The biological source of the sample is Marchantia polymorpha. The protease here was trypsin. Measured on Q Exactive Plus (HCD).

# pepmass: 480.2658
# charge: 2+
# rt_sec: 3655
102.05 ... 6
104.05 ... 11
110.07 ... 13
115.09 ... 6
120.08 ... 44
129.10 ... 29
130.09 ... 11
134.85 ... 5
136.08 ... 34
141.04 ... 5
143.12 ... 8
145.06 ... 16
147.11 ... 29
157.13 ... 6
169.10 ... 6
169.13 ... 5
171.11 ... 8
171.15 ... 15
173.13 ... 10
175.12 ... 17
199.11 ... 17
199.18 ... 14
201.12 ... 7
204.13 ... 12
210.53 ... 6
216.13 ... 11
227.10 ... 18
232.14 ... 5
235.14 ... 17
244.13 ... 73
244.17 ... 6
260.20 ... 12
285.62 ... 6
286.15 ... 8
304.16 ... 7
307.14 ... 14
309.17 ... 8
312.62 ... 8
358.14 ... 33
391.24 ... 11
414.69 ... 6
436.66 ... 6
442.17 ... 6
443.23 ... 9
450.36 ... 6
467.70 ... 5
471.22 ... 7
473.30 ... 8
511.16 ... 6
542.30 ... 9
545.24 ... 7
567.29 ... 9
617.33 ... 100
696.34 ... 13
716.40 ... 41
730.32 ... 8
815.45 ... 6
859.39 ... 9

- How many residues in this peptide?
  Number of residues: 9.

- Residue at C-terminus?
  Lysine, K.

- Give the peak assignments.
  y(1) +K: 147.11
y(2) +L: 260.20
y(3) +M: 391.24
y(5) +PE: 617.33
y(5)²⁺: 309.17
y(6) +V: 716.40
b(2) +SG: 145.06
b(3) +V: 244.13
y(1)-H2O: 129.10
y(1)-NH3: 130.09
a(3): 216.13
int(PEM): 358.14
int(PEML): 471.22
imm. E: 102.05
imm. M: 104.05

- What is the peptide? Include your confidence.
  1) SGVVPEMLK [0.99]

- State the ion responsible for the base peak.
  The peak at m/z 617.33 is the ion y(5), which here means the last 5 residues (PEMLK), charge 1+.

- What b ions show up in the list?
  b2 and b3.